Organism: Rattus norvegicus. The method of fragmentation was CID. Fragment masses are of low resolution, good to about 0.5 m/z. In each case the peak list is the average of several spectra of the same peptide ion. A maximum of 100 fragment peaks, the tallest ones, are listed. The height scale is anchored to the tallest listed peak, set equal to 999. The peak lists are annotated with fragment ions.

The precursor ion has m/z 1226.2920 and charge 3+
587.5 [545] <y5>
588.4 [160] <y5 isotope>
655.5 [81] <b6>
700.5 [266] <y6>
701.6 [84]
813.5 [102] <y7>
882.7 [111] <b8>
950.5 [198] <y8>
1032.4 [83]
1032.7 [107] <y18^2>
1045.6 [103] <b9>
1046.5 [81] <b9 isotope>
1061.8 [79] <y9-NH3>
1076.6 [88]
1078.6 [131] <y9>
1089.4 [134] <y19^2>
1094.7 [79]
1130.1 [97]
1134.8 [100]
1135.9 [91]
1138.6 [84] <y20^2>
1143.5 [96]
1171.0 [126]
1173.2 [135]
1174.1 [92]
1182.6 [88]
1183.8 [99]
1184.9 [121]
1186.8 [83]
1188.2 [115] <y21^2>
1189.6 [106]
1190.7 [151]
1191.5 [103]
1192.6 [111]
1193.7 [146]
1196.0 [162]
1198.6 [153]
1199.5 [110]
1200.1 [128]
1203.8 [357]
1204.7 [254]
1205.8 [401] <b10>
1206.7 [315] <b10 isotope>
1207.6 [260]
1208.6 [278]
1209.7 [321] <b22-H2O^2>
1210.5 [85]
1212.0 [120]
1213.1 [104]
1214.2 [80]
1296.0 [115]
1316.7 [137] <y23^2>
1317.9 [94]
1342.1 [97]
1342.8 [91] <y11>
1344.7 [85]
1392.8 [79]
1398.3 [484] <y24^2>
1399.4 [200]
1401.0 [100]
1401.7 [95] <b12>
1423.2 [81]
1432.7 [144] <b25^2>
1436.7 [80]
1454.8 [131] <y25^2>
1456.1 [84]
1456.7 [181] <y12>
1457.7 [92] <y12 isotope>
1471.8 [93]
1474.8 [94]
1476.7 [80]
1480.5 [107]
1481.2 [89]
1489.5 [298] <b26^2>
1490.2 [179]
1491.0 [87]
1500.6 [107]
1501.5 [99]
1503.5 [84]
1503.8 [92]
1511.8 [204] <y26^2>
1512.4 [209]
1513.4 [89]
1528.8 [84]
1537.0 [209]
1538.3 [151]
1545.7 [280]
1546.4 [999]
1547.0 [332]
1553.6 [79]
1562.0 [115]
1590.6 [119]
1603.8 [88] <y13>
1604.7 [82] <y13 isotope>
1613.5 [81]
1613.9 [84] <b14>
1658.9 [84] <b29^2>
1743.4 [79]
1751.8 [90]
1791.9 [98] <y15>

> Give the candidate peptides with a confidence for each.
* KGQELVNIYC(cam)PVVISNAGMFNTYQHLLPESVR: confident, 99%

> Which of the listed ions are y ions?
y5, y6, y7, y8, y9, y11, y12, y13, y15, y18, y19, y20, y21, y23, y24, y25 and y26.

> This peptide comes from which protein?
All-trans-retinol 13,14-reductase (Retsat, Q8VHE9), residues 337 to 368.

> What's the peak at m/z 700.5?
For m/z 700.5, the assignment is y6: the last 6 residues (LPESVR), charge 1+.